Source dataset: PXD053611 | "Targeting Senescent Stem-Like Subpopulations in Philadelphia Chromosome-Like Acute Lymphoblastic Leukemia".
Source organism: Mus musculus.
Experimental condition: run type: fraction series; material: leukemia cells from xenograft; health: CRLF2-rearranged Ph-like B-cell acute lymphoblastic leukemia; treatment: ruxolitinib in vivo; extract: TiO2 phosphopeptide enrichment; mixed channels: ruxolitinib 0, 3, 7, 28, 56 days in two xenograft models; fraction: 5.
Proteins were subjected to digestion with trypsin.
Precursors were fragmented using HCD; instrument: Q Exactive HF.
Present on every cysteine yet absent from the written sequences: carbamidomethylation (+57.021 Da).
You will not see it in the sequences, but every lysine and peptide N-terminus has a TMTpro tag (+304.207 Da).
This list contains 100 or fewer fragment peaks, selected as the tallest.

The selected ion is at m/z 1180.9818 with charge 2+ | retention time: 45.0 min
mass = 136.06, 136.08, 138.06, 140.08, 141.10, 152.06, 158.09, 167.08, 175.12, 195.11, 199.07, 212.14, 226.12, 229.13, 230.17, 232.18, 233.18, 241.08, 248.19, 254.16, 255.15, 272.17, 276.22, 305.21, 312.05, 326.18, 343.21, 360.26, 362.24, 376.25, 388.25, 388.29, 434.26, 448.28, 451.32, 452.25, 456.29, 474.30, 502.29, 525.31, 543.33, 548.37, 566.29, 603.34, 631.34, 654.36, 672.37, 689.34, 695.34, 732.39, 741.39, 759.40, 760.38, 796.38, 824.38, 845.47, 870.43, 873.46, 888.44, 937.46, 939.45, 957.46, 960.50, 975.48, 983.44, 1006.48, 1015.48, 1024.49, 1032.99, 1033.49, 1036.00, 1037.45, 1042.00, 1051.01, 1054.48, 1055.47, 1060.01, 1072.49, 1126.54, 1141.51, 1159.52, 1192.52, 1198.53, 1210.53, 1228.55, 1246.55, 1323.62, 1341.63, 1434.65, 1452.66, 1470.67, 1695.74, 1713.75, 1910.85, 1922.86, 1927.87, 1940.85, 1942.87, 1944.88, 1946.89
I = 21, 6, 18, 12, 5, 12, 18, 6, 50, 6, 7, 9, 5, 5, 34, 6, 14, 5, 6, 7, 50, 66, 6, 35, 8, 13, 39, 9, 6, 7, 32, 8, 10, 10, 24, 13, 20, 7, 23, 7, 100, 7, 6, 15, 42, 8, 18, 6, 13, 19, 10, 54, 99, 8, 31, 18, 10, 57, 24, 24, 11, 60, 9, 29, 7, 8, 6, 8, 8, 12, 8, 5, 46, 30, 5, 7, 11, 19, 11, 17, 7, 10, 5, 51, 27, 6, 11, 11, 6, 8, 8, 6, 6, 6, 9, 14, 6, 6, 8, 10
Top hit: M(+15.99)NEEIS(+79.97)SDS(+79.97)ESESLAPR (50%); or M(+15.99)NEEISS(+79.97)DS(+79.97)ESESLAPR (35%); or M(+15.99)NEEIS(+79.97)S(+79.97)DSESESLAPR (10%)
Localization is not certain.
Source protein: U3 small nucleolar RNA-interacting protein 2 (Rrp9, Q91WM3) | Residues: 45-61 | Taxon: Mus musculus | Observed mass: 2359.949 Da
Peak labels (top candidate): y1-NH3 = 158.09, y1 = 175.12, y2-H2O = 254.16, y2-NH3 = 255.15, y2 = 272.17, whole tag = 305.21, y3-NH3 = 326.18, y3 = 343.21, b1 = 452.25, y4 = 456.29, b2-CH4SO = 502.29, y5-H2O = 525.31, y5 = 543.33, b2 = 566.29, b3-CH4SO = 631.34, y6-H2O = 654.36, y6 = 672.37, b3 = 695.34, y7-H2O = 741.39, y7 = 759.40, b4-CH4SO = 760.38, a4 = 796.38, b4 = 824.38, y8-H2O = 870.43, b5-CH4SO = 873.46, y8 = 888.44, b5 = 937.46, y9-H3PO4 = 957.46, b6-H3PO4 = 1006.48, y10-H3PO4 = 1072.49, y11-H3PO4 = 1159.52